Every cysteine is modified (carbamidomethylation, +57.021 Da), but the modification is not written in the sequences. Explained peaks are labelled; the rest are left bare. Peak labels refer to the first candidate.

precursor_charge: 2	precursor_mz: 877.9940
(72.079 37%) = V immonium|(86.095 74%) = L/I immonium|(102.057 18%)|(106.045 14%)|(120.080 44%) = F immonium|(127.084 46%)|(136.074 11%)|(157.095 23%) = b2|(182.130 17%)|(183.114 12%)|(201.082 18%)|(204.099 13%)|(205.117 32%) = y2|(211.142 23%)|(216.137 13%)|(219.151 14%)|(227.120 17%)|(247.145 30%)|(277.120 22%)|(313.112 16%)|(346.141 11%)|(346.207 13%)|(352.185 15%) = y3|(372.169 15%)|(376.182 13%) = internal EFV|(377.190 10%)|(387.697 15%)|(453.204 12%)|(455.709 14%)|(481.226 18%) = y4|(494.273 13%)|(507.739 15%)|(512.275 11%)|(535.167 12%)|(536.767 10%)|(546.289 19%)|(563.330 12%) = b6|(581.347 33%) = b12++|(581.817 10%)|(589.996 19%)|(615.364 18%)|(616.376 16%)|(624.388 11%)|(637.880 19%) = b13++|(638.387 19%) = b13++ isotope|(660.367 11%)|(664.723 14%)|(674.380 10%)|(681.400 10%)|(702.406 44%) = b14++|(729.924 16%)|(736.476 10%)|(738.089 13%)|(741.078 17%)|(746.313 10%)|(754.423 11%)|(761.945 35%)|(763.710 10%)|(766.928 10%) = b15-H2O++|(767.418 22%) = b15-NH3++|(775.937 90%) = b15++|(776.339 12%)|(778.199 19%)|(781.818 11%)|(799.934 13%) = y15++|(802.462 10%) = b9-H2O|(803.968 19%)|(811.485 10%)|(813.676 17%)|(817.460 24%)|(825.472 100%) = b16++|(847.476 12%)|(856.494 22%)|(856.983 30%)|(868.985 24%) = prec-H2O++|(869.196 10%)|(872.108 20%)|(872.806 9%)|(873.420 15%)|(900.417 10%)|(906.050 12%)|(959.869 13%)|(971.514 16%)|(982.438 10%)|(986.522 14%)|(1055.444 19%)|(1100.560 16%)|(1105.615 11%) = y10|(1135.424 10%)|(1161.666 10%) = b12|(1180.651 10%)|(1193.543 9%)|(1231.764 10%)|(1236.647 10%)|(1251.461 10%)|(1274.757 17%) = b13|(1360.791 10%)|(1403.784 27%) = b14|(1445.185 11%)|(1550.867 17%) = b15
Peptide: VGIGHVSIGGLK[Carbamyl]IEFVS
Estimated confidence: 90%
Modified residues: carbamylation on K12
Calculated monoisotopic mass: 1753.9727 Da
Error: +0.4 ppm
From protein: Polyphenol oxidase (L484_012131, W9RDC2)
Residues: 585-601
Precursor neutral mass: 1753.973 Da

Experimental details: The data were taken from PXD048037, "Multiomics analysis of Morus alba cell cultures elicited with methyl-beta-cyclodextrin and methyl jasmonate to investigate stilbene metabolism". The analysed material came from Morus alba. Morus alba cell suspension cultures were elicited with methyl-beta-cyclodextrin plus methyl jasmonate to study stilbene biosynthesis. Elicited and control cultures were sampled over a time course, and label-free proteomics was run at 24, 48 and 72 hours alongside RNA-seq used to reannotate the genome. Conditions of this sample: material: suspension culture cells; extract: total protein, phenol extraction, tryptic digest. Digest: trypsin. Data were collected with CID fragmentation on 6550 iFunnel Q-TOF LC/MS.